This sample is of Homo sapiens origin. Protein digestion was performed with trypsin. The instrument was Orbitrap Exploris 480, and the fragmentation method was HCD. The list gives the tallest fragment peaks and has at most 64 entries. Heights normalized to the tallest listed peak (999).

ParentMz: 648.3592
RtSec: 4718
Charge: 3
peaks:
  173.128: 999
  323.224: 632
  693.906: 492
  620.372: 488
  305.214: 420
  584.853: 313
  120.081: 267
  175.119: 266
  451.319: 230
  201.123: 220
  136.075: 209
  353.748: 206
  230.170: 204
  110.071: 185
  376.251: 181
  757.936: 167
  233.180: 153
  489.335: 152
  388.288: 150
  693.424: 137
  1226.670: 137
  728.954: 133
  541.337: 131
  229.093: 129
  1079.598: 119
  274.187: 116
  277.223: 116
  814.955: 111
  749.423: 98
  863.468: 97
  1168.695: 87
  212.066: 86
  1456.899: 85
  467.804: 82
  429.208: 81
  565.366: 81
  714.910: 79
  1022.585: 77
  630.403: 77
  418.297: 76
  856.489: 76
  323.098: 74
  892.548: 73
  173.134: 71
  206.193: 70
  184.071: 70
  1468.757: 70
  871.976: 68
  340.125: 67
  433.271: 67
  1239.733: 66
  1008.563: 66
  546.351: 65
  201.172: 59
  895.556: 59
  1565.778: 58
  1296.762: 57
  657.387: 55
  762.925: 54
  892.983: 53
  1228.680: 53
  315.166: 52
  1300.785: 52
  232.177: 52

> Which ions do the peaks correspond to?
175.119: y1, 274.187: y2, 353.748: y3^2, 467.804: y5^2, 541.337: y6^2, 1168.695: y7, 584.853: y7^2, 1239.733: y8, 620.372: y8^2, 693.906: y9^2, 757.936: y10^2, 814.955: y11^2, 871.976: y12^2, 201.123: b2, 315.166: b3, 429.208: b4, 749.423: y10-NH3^2, 863.468: y12-NH3^2, 173.128: a2, 229.093: internal NN, 120.081: imm(F), 305.214: intact tag

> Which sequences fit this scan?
{"SLNNQFASFIDK(+304.21)VR": "confident, 99%"}

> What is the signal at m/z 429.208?
Ion b4 is the peak at m/z 429.208: the first 4 residues (SLNN), charge 1+.

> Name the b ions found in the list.
b2, b3 and b4.